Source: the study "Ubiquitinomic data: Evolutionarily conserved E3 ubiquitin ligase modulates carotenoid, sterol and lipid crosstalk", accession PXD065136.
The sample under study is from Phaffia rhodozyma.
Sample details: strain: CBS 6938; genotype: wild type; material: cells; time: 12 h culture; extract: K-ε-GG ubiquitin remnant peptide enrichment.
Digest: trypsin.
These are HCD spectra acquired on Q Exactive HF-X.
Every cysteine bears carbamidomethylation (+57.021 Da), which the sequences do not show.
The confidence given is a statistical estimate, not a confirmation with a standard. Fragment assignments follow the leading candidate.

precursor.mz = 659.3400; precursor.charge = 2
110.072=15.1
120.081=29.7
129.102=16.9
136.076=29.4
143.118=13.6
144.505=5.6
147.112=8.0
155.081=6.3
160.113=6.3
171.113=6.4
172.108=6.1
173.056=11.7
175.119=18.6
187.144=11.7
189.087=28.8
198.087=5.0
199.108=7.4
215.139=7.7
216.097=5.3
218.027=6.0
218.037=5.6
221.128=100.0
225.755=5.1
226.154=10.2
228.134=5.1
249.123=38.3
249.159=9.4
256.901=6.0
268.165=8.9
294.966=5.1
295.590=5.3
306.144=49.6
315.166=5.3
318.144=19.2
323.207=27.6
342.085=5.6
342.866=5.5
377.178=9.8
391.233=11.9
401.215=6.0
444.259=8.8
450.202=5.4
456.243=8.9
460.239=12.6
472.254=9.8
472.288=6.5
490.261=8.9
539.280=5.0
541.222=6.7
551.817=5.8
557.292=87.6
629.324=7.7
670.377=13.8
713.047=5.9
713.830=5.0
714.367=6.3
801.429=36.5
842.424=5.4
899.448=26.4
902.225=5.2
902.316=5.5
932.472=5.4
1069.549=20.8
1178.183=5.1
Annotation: y_4 = 460.239, y_5 +P = 557.292, y_6 +L = 670.377, y_8 +GD = 842.424, y_9 +G = 899.448, y_11 +GI = 1069.549, b_2 +TF = 249.123, b_3 +G = 306.144, y_5-H2O = 539.280, b_4-H2O = 401.215, a_2 = 221.128, int(GI-CO) = 143.118, int(GI) = 171.113, int(GD) = 173.056, int(PK) = 226.154, int(GIG) = 228.134, int(PPK) = 323.207, imm(F) = 120.081
Peptide: TFGIGGDLPPKTD (99%)
Modifications: none
Bond coverage: 7 of 12
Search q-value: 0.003
Protein: 60S ribosomal protein L8 (A0A0F7SPL4)
Protein positions: 35-47
Observed mass: 1316.665 Da
Order not shown by the fragments: T1-F2, G6-D7, P10-D13